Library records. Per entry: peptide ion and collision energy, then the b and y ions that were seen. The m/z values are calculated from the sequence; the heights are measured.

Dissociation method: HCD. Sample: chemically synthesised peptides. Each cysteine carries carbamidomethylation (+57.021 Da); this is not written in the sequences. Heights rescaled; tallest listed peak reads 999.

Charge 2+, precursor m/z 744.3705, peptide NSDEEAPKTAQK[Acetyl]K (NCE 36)
147.113=120 y1
202.082=320 b2
317.109=170 b3
317.218=270 y2
421.758=110 y7++
445.277=90 y3
446.152=120 b4
457.277=40 y8++
516.314=170 y4
575.194=40 b5
586.320=30 y10++
617.362=300 y5
643.833=90 y11++
646.231=40 b6
687.349=40 y12++
745.457=100 y6
842.509=999 y7
913.547=390 y8
1042.589=120 y9
1286.659=100 y11

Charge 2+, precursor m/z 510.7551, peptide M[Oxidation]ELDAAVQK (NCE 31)
147.113=320 y1
275.171=400 y2
277.085=450 b2
374.240=230 y3
390.169=300 b3
445.277=170 y4
516.314=370 y5
631.341=999 y6
647.271=160 b6
744.425=959 y7
873.468=120 y8

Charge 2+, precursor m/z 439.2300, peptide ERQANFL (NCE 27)
132.102=350 y1
279.170=210 y2
286.151=50 b2
300.148=40 b5++
373.683=100 b6++
414.210=40 b3
485.247=130 b4
599.290=999 b5
746.358=509 b6

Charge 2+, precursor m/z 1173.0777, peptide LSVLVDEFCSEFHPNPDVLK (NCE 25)
147.113=40 y1
260.197=90 y2
300.192=70 b3
359.265=90 y3
413.276=200 b4
512.344=60 b5
571.345=210 y5
685.388=60 y6
756.414=60 b7
782.441=999 y7
859.896=110 y14++
917.409=200 y15++
919.500=300 y8
966.943=110 y16++
1023.485=380 y17++
1043.483=170 b18++
1066.568=100 y9
1073.020=210 y18++
1282.643=170 y11
1442.673=180 y12
1563.715=470 b13
1589.742=220 y13
1774.811=70 b15
1833.811=90 y15

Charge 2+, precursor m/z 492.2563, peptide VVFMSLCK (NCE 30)
147.113=70 y1
199.144=320 b2
307.143=270 y2
346.213=50 b3
393.188=30 y6++
420.228=70 y3
507.260=270 y4
638.300=200 y5
785.368=999 y6
884.437=120 y7